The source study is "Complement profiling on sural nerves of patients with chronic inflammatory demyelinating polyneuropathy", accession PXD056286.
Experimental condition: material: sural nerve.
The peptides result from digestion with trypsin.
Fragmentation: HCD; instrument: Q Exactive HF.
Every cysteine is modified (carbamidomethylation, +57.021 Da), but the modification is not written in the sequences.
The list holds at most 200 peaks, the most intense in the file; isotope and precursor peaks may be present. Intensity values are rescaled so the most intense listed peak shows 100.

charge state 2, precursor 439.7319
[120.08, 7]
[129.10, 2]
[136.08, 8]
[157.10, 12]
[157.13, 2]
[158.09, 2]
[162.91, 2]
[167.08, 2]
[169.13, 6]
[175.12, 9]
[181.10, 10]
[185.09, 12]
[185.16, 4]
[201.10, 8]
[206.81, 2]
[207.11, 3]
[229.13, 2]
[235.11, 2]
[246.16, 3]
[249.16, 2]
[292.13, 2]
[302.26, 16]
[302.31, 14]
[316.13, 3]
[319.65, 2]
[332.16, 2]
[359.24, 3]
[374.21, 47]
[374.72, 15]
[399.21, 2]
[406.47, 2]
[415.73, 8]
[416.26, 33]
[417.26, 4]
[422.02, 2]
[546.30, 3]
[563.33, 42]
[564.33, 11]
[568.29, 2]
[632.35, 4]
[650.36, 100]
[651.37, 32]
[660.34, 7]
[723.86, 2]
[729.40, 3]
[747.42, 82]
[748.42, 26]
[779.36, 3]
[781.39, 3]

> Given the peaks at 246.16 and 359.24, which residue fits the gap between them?
Taking the difference yields 113.08, in agreement with leucine or isoleucine (L/I), residue mass 113.08.

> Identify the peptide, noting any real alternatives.
MPSFGLAR, probability 0.99

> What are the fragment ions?
120.08 = F immonium, 157.10 = int PS-CO, 158.09 = y1-NH3, 167.08 = int PS-H2O, 175.12 = y1, 185.09 = int PS, 201.10 = a2, 207.11 = int SF-CO, 229.13 = y2-NH3, 235.11 = int SF, 246.16 = y2, 292.13 = int SFG, 316.13 = b3, 332.16 = int PSF, 359.24 = y3, 374.21 = y7^2, 374.72 = y7^2 iso1, 416.26 = y4, 417.26 = y4 iso1, 546.30 = y5-NH3, 563.33 = y5, 564.33 = y5 iso1, 632.35 = y6-H2O, 650.36 = y6, 651.37 = y6 iso1, 729.40 = y7-H2O, 747.42 = y7, 748.42 = y7 iso1

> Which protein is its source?
Periaxin (PRX, Q9BXM0), residues 1063 to 1070.